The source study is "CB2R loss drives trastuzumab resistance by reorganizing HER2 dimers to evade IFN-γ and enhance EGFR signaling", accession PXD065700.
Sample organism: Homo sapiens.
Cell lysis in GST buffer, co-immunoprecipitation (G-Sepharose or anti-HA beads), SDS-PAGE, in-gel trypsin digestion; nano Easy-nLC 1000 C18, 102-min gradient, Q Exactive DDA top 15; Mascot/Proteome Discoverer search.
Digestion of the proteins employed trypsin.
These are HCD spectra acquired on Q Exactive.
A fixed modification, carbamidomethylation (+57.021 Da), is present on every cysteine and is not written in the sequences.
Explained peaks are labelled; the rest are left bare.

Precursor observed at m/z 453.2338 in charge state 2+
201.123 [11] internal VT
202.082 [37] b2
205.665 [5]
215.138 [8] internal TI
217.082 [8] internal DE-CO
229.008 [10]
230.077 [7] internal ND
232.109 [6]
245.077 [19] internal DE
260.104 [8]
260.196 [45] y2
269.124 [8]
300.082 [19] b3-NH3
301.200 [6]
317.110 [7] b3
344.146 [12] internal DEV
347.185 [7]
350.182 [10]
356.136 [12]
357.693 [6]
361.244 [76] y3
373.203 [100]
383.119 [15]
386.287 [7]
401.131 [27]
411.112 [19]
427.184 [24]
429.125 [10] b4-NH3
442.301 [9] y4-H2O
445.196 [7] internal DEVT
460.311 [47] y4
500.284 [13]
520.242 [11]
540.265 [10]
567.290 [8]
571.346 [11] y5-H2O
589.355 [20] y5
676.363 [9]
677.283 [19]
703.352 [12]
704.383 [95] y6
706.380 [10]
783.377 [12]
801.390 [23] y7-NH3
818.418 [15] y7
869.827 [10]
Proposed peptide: SNDEVTIK
Chance of being right: 0.99
Other candidates: none close
Modifications: none | Formula: C37H64N10O16 | Mass error: +3.2 ppm | Explained intensity: 56% | Backbone bonds with an ion: 6 of 7 | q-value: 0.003 | Source protein: Protein TFG (TFG, Q92734) | Residues: 50-57 | Taxon: Homo sapiens | Cleavage: one end was not made by the enzyme